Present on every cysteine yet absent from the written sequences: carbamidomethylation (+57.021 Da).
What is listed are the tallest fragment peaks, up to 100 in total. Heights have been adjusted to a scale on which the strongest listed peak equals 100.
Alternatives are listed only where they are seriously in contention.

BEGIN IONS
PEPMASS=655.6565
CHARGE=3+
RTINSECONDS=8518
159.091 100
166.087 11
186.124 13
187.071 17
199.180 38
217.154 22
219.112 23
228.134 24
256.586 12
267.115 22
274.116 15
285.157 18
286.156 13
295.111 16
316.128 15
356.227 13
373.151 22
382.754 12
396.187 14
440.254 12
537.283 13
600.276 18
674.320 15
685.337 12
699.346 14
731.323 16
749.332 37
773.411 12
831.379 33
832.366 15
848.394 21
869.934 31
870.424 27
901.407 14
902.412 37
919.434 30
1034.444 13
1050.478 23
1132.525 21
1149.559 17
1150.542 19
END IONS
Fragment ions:
mz,ion
159.091,immonium W
902.412,b9-NH3
749.332,b7
831.379,b8-NH3
919.434,b9
228.134,int(LN)
1050.478,b10
267.115,a2
373.151,int(WEG)
217.154,y2
1132.525,b11-NH3
848.394,b8
285.157,int(GLN)
187.071,int(EG)
1149.559,b11
731.323,b7-H2O
295.111,b2
316.128,int(WE)
286.156,int(VW)
Candidates, best first:
1. YMNSGPVVAMVWEGLNVV 90%
Elemental formula: C89H137N21O25S2; Cleavages seen: 7 of 17; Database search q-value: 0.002; Order not fixed by the main ion series: Y1-M2, N3-V7, W12-N16

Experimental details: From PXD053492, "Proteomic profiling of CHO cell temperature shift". The sample comes from Cricetulus griseus. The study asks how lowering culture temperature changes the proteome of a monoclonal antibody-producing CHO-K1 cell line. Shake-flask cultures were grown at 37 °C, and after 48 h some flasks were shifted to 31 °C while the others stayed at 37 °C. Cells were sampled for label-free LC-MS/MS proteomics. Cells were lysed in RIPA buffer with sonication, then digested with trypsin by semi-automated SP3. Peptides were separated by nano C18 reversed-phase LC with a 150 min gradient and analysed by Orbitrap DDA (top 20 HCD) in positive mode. Experimental condition: strain: CHO-K1 (monoclonal antibody producing); material: cells; medium: SFM-II; treatment: 37 °C (no shift). Enzymatic digestion was performed using trypsin. Setup: Orbitrap Eclipse, HCD.